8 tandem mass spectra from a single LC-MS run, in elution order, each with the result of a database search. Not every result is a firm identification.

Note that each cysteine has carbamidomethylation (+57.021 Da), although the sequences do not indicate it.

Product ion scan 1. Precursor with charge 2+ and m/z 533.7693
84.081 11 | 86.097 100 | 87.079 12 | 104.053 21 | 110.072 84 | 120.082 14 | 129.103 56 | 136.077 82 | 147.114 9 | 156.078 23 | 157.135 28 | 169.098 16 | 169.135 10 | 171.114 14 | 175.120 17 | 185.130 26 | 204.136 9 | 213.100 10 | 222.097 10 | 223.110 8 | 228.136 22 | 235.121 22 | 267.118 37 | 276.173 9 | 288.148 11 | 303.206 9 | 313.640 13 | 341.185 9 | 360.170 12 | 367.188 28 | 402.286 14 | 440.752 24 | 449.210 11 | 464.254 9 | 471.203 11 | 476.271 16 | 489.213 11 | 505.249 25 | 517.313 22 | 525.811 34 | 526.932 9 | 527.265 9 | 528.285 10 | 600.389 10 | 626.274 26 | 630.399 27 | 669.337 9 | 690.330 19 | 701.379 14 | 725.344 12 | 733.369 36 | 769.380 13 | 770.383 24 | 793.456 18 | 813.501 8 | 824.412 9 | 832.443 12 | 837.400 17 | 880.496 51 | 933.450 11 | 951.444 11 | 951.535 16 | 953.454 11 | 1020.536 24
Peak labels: 175.120 y1, 733.369 y5, 367.188 y5++, 953.454 y7, 171.114 b2, 341.185 PDK internal, 84.081 Imm-K-NH3, 86.097 Imm-L/I, 136.077 Imm-Y
Sequence: IGYPDKW(diox)R
Assignment confidence: weak, 45%
Next best: none of these (weak, 55%)

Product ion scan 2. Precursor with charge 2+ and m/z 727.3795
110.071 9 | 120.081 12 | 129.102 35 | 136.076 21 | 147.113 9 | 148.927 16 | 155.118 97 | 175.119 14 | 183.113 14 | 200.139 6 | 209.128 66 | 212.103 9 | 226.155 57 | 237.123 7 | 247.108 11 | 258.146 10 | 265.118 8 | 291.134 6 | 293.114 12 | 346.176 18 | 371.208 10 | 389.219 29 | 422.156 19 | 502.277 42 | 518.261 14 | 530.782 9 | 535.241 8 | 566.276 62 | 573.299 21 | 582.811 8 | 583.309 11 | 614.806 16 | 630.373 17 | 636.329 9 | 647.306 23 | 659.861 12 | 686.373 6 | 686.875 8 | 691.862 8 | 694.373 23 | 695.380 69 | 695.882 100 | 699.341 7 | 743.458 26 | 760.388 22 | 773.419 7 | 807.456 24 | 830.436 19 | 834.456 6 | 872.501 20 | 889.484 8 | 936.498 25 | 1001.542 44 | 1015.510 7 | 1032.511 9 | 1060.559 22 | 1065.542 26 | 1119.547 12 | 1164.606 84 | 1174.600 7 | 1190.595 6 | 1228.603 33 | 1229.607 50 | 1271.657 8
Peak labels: 175.119 y1, 566.276 y4, 694.373 y5, 807.456 y6, 936.498 y7, 1065.542 y8, 1228.603 y9, 614.806 y9++, 226.155 b2, 389.219 b3, 518.261 b4, 647.306 b5, 760.388 b6, 502.277 y4-CH4SO, 630.373 y5-CH4SO, 743.458 y6-CH4SO, 872.501 y7-CH4SO, 1001.542 y8-CH4SO, 1164.606 y9-CH4SO, 582.811 y9-CH4SO++, 209.128 b2-NH3, 371.208 b3-H2O, 695.380 parent-CH4SO++, 422.156 YEE internal, 535.241 YEEL internal, 120.081 Imm-F, 136.076 Imm-Y, 583.309 y9-CH4SO++ iso1, 695.882 parent-CH4SO++ iso1, 1229.607 y9 iso1
Sequence: (+26)-AKYEELKPM(ox)FR
Assignment confidence: moderate, 70%
Next best: none of these (very weak, 30%)

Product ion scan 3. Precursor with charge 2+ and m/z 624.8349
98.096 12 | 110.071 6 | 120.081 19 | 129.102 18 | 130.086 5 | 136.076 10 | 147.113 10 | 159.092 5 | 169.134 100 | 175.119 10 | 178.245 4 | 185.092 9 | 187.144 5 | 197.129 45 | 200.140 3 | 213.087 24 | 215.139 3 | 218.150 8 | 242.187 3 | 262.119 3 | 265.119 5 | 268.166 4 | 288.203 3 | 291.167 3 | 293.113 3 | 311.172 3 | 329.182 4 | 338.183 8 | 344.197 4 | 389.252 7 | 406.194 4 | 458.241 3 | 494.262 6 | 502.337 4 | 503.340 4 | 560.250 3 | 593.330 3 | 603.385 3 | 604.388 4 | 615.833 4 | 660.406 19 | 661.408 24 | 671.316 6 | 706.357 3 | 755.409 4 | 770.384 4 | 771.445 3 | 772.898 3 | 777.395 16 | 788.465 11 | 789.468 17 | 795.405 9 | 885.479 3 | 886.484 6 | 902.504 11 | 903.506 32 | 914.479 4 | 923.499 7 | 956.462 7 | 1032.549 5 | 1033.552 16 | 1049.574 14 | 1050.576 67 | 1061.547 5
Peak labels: 147.113 y1, 218.150 y2, 494.262 y4, 593.330 y5, 755.409 b6, 129.102 y1-H2O, 130.086 y1-NH3, 200.140 y2-H2O, 329.182 y3-H2O, 615.833 parent-H2O++, 120.081 Imm-F, 159.092 Imm-W
Sequence: (ac)-DALKWVFEAK
Assignment confidence: very weak, 30%
Next best: DALK(ac)WVFEAK (very weak, 5%); none of these (moderate, 65%)

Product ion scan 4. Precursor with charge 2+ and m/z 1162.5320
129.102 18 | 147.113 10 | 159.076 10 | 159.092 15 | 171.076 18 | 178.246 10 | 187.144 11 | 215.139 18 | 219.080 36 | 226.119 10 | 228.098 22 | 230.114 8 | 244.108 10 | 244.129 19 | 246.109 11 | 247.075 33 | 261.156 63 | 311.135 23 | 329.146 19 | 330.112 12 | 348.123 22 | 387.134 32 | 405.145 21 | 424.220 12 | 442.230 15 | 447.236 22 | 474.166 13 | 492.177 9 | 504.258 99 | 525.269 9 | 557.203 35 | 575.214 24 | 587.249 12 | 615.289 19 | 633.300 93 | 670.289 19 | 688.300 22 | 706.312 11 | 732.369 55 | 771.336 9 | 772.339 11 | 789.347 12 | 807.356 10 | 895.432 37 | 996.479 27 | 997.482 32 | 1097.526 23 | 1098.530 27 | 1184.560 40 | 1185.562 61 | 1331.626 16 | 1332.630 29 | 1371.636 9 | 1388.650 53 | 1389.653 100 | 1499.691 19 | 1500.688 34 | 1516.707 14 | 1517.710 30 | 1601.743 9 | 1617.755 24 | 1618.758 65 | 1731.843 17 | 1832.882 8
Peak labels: 147.113 y1, 261.156 y2, 447.236 y3, 504.258 y4, 633.300 y5, 247.075 b2, 129.102 y1-H2O, 244.129 y2-NH3, 615.289 y5-H2O, 219.080 a2, 228.098 GST-H2O internal, 246.109 GST internal, 159.092 Imm-W
Sequence: DMKGSTLTQ(deam)GFSTTYAEGWNK via the M+1 peak
Assignment confidence: strong, 85%
Next best: none of these (very weak, 15%)
PTMs: deamidation on Q9 | Source protein: Hemin-binding protein (CTM58_06610, A0A2M8TV65)

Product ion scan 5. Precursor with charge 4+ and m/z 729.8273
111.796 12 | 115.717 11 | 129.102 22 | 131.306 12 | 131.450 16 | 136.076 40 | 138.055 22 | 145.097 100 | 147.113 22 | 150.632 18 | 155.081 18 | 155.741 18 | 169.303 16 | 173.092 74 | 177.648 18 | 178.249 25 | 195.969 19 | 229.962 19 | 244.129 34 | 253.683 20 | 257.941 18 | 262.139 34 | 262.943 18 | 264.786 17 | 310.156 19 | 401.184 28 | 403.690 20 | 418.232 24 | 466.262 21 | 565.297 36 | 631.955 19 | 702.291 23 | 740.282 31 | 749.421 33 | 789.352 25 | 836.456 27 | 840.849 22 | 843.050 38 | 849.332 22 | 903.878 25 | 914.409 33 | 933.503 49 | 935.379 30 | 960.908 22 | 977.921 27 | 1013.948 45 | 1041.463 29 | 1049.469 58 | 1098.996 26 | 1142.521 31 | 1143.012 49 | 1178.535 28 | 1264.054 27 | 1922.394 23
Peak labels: 147.113 y1, 262.139 y2, 418.232 y4, 565.297 y5, 749.421 y7, 836.456 y8, 933.503 y9, 1013.948 y18++, 1049.469 y19++, 1098.996 y20++, 1142.521 y21++, 173.092 b2, 244.129 b3, 129.102 y1-H2O, 155.081 b2-H2O, 702.291 b8-H2O, 145.097 a2, 136.076 Imm-Y
Sequence: TAAM(ox)GNASVAAEGMYLYNNPSALFGVDK + a calcium ion in place of two protons (+37.947 Da) (site open)
Assignment confidence: weak, 40%
Next best: none of these (weak, 60%)

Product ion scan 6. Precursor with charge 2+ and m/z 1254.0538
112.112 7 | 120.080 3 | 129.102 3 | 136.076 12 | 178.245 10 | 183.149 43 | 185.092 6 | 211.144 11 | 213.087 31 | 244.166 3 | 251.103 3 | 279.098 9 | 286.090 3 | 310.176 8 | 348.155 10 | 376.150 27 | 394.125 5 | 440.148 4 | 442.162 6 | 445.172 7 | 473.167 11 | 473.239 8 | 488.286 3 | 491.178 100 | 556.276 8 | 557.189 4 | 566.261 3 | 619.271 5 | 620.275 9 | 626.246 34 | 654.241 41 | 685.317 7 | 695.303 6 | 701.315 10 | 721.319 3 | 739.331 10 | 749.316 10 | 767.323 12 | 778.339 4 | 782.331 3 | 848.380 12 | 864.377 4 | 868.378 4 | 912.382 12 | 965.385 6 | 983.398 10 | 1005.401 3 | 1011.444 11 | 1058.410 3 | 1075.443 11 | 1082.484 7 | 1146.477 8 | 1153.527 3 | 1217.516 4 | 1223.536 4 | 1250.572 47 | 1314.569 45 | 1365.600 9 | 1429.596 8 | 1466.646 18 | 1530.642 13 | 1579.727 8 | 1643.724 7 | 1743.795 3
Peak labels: 310.176 y2, 473.239 y3, 620.275 y4, 749.316 y5, 912.382 y6, 1075.443 y7, 1146.477 y8, 1217.516 y9, 1314.569 y10, 1429.596 y11, 1530.642 y12, 1643.724 y13, 211.144 b2, 701.315 b6, 864.377 b7, 129.102 y1-H2O, 556.276 y4-CH4SO, 685.317 y5-CH4SO, 848.380 y6-CH4SO, 1011.444 y7-CH4SO, 1058.410 y7-NH3, 1082.484 y8-CH4SO, 1250.572 y10-CH4SO, 1365.600 y11-CH4SO, 1466.646 y12-CH4SO, 1579.727 y13-CH4SO, 183.149 a2, 376.150 PDY internal, 394.125 DYD internal, 440.148 YEM(ox) internal, 442.162 YDY internal, 491.178 PDYD internal, 557.189 DYDY internal, 566.261 PAAYY internal, 654.241 PDYDY internal, 695.303 PAAYYE internal, 767.323 PDYDYI internal, 136.076 Imm-Y
Sequence: (+26)-AIPDYDYITDPAAYYEM(ox)YYK
Assignment confidence: strong, 85%
Next best: none of these (very weak, 15%)
PTMs: an acetaldehyde adduct on the N-terminus and oxidation on M17 | Precursor mass error: +0.2 ppm | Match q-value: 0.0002

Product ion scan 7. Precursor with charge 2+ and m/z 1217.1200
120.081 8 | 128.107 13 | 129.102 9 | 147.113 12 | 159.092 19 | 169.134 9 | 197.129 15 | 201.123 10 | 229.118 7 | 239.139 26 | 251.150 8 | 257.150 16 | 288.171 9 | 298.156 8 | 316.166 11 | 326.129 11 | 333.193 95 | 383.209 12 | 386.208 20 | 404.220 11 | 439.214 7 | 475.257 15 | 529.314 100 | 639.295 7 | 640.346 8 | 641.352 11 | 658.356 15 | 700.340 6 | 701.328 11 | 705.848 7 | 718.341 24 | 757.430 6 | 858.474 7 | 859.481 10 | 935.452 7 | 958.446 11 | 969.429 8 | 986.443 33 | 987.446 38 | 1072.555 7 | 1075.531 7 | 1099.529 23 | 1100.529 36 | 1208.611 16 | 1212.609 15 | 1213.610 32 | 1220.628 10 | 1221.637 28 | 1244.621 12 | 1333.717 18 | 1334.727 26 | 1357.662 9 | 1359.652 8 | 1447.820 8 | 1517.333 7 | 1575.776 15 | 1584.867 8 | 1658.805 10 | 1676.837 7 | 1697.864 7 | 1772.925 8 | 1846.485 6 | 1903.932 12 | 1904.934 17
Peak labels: none
Sequence: unassigned

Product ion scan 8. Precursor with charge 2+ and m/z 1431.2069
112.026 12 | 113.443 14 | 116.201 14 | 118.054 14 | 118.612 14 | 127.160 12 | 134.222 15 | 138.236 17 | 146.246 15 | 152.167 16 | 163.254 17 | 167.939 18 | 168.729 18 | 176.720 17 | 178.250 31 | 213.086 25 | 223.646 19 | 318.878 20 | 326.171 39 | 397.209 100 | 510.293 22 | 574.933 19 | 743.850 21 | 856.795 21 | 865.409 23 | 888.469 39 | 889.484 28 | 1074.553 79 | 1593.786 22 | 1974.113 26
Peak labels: 1593.786 y13, 213.086 b2, 326.171 b3, 397.209 b4, 510.293 b5
Sequence: (+26)-EGLALLNGTQNMNSFAVWCLLQAER
Assignment confidence: weak, 40%
Next best: none of these (weak, 60%)

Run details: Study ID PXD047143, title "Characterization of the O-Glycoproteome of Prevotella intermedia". The sample was obtained from Prevotella intermedia ATCC 25611 = DSM 20706. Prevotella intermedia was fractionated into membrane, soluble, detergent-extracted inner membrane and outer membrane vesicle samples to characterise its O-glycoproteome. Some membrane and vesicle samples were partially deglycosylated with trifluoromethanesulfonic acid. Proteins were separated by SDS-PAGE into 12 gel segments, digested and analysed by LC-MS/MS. Recorded for this sample: strain: ATCC 25611. Protease used: trypsin. Measured on Orbitrap Fusion Lumos.